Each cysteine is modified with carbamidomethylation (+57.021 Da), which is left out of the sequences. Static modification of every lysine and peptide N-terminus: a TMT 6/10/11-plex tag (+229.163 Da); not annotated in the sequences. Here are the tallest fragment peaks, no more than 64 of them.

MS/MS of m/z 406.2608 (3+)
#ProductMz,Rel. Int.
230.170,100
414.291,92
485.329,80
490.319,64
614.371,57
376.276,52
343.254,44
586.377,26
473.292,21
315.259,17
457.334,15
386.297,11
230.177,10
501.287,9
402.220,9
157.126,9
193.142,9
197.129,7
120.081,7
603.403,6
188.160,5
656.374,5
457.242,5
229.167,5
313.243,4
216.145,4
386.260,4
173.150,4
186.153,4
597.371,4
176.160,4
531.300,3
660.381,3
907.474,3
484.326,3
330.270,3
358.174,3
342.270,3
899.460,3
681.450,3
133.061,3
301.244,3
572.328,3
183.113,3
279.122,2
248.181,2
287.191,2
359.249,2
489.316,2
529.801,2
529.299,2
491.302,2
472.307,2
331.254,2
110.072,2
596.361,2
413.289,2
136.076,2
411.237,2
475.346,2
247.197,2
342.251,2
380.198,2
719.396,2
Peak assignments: y1 376.276; y2 490.319; y3 603.403; b1 343.254; b2 414.291; b3 485.329; b4 614.371; y1-NH3 359.249; y2-H2O 472.307; y2-NH3 473.292; y3-NH3 586.377; b4-H2O 596.361; a1 315.259; a2 386.297; a3 457.334; tag ion 230.170
Rank 1: LAAELNK
Conf.: very strong, 99%
Modified residues: only the fixed ones
Calculated monoisotopic mass: 1215.7593 Da
Cleavages seen: 6 of 6
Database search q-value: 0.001
Stretches of unproven order: none

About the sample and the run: Sampled organism(s): Homo sapiens. The sample: run type: fraction series; material: cells; fraction: 5. Cleaved with trypsin. Instrument: Q Exactive HF (fragmentation by HCD).